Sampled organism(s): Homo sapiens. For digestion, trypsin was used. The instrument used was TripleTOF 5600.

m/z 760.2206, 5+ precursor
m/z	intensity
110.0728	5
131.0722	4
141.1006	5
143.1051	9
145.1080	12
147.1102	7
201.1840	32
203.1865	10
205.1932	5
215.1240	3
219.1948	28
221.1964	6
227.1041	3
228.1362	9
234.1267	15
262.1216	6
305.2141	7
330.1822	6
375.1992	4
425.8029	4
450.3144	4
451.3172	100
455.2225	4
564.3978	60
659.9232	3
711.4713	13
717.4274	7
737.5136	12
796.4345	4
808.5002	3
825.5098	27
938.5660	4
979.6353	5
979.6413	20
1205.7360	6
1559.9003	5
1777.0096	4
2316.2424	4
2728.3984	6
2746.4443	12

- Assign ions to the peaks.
  110.0728 [imm(H)] | 227.1041 [int EP] | 228.1362 [int QV] | 305.2141 [whole tag] | 425.8029 [b2^2] | 451.3172 [y1] | 564.3978 [y2] | 659.9232 [b6^2] | 711.4713 [y3] | 717.4274 [b7^2] | 737.5136 [b1] | 796.4345 [b17^3] | 808.5002 [y4-NH3] | 825.5098 [y4] | 979.6413 [b3] | 1205.7360 [b5] | 1559.9003 [b9-H2O] | 1777.0096 [b11] | 2316.2424 [b16] | 2728.3984 [b21-H2O] | 2746.4443 [b21]

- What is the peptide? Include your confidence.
  [iTRAQ8plex]-K[iTRAQ8plex]IEPELDGSAQVTSHDASTNGLINFIK[iTRAQ8plex]
Reliability: very strong

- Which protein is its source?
  Glucose-6-phosphate isomerase (GPI, P06744), residues 524 to 550.

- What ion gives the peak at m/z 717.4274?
  The ion b7^2 gives the peak at m/z 717.4274; it corresponds to the first 7 residues (KIEPELD), charge 2+.

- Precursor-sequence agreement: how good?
  The calculated m/z comes out at 760.2228, for an error of -2.9 ppm.

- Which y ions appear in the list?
  y1, y2, y3 and y4.